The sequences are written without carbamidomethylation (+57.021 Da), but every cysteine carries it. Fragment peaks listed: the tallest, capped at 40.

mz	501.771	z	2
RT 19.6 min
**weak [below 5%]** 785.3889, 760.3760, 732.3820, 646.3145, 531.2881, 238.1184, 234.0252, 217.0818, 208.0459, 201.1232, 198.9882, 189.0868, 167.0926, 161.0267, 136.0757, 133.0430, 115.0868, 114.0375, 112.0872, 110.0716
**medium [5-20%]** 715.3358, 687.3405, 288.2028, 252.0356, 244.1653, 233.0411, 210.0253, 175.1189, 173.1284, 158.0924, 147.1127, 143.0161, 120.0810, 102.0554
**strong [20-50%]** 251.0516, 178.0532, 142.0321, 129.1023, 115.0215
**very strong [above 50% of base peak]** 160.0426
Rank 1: SLRDNELR
Reliability: 99%
Modified residues: none; Monoisotopic mass: 1001.5254 Da; Measured neutral mass: 1001.527 Da; Order not shown by the fragments: S1-L2, N5-E6
Marked peaks: y1 at 175.1189 | y2 at 288.2028 | a2 at 173.1284 | b6 at 715.3358 | a6 at 687.3405 | y1-NH3 at 158.0924 | E immonium at 102.0554 | y6-NH3 at 785.3889 | y5 at 646.3145 | b2 at 201.1232 | R-NH3 immonium at 112.0872 | y4 at 531.2881

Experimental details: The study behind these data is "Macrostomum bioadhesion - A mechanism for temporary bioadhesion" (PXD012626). This sample is of Macrostomum lignano origin. Recorded for this sample: strain: DV1; material: adhesive footprints. Protease: trypsin. Instrument: Q Exactive (fragmentation by HCD).